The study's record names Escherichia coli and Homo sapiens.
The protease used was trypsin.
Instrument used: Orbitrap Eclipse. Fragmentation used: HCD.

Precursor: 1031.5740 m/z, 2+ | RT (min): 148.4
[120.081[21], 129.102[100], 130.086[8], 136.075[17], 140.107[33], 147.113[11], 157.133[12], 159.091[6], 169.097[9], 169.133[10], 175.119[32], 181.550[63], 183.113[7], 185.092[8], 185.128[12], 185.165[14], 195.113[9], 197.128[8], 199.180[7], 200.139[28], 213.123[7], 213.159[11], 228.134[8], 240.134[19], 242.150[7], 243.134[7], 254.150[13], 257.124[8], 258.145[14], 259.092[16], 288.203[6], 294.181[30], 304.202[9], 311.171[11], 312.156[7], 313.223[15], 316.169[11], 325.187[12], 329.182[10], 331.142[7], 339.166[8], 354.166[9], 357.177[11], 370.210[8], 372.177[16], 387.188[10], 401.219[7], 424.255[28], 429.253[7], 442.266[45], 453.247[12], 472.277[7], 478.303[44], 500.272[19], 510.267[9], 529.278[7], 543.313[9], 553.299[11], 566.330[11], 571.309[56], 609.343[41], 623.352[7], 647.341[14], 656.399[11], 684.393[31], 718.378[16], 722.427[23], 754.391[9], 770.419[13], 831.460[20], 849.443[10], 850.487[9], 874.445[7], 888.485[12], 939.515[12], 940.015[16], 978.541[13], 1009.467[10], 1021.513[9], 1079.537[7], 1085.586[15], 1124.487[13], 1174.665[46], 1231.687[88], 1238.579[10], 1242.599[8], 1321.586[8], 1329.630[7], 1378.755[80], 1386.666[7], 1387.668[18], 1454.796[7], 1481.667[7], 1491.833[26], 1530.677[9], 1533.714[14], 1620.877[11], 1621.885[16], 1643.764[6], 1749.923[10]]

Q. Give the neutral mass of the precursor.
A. The neutral mass is 2061.133 Da, from (m/z − 1.00728) × 2.

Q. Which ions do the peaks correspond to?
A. 147.113: y1 | 294.181: y2 | 478.303: y3 | 609.343: y4 | 722.427: y5 | 850.487: y6 | 978.541: y7 | 1174.665: y9 | 1231.687: y10 | 1378.755: y11 | 1491.833: y12 | 1620.877: y13 | 1749.923: y14 | 939.515: y15++ | 185.128: b2 | 313.223: b3 | 442.266: b4 | 571.309: b5 | 684.393: b6 | 831.460: b7 | 888.485: b8 | 129.102: y1-H2O | 130.086: y1-NH3 | 424.255: b4-H2O | 553.299: b5-H2O | 157.133: a2 | 543.313: a5 | 656.399: a6 | 169.133: int PV-CO | 197.128: int PV | 200.139: int AK | 228.134: int VQ | 240.134: int KE-H2O | 242.150: int QI | 243.134: int EI | 254.150: int GPV | 257.124: int QQ | 258.145: int KE | 259.092: int EE | 311.171: int AKE-H2O | 316.169: int MK[Propionyl] | 325.187: int PVQ | 329.182: int AKE | 354.166: int EEI-H2O | 370.210: int QQI | 372.177: int EEI | 387.188: int KEE | 401.219: int FGPV | 429.253: int IMK[Propionyl] | 453.247: int PVQQ | 500.272: int KEEI | 566.330: int PVQQI | 120.081: Imm-F | 940.015: y15++ iso1 | 1621.885: y13 iso1

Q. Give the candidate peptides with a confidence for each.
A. IAKEEIFGPVQQIMK[Propionyl]FK
How sure: 0.90

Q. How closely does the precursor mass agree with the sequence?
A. Taking 1031.5739 as the calculated m/z, the error equals +0.1 ppm.

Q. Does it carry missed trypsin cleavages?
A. 1 altogether: after K3.

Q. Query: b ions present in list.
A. b2, b3, b4, b5, b6, b7 and b8.

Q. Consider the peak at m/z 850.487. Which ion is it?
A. The ion y6 gives the peak at m/z 850.487; it corresponds to the last 6 residues (QIMKFK), charge 1+.